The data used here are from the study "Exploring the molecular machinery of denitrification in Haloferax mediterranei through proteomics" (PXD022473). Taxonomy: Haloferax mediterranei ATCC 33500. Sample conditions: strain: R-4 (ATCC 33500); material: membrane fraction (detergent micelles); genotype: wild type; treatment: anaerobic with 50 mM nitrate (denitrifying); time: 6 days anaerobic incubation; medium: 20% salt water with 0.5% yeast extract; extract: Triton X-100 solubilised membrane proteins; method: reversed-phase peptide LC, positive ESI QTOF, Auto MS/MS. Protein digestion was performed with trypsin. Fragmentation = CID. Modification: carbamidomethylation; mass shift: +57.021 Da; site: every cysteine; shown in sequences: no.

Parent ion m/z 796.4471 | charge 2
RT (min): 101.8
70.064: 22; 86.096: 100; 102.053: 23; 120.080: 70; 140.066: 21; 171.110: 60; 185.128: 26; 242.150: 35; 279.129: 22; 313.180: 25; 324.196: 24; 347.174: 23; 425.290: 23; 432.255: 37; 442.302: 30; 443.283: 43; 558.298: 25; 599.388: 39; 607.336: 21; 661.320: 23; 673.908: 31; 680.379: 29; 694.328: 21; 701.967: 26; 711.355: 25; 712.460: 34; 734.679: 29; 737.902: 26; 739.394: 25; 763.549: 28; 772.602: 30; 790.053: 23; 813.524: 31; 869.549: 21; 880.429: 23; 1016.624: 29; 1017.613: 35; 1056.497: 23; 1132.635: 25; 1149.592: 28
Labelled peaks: 443.283 is y4 | 599.388 is y5 | 712.460 is y6 | 813.524 is y7 | 1017.613 is y9 | 1132.635 is y10 | 171.110 is b2 | 242.150 is b3 | 880.429 is b9 | 1149.592 is b11 | 680.379 is b13++ | 102.053 is y1-H2O | 558.298 is y10-NH3++ | 347.174 is int(GAAF) | 70.064 is imm. P | 86.096 is imm. L/I | 120.080 is imm. F
Putative IDs:
* IGAAFDFGTLRPILT (99%)
Modified residues: none; Elemental formula: C75H118N18O20; Error: +1.7 ppm; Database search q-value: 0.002